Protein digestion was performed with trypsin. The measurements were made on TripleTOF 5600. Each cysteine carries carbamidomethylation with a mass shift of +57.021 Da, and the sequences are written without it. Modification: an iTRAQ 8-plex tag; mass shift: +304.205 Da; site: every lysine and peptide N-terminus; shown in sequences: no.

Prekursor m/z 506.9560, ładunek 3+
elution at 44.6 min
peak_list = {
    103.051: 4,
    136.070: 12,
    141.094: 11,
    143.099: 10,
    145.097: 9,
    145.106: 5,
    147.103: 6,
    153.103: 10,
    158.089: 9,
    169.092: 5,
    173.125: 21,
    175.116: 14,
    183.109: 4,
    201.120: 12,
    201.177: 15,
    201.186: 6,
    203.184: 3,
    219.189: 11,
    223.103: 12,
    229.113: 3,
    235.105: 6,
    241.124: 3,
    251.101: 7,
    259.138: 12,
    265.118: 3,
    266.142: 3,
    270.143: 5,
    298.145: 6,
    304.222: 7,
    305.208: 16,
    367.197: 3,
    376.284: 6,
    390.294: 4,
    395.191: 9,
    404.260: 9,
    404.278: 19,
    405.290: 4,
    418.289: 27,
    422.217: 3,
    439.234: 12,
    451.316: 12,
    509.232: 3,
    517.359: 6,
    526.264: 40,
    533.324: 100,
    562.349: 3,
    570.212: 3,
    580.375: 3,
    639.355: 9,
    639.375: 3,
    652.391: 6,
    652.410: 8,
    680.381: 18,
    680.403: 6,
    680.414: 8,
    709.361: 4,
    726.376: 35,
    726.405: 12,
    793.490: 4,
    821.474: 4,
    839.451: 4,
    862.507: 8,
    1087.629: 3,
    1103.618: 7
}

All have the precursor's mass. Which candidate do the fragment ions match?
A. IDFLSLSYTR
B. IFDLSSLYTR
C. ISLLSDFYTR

A fits best. b and y ions with a match: 10 for A, 8 for B and 3 for C.

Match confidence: high
Marked peaks: 175.116 is y1 | 251.101 is int SY | 259.138 is y2-NH3 | 265.118 is int YT | 418.289 is b1 | 439.234 is y3 | 509.232 is y4-NH3 | 526.264 is y4 | 533.324 is b2 | 639.355 is y5 | 652.391 is a3 | 680.403 is b3 | 709.361 is y6-NH3 | 726.376 is y6 | 793.490 is b4 | 839.451 is y7 | 862.507 is b5-H2O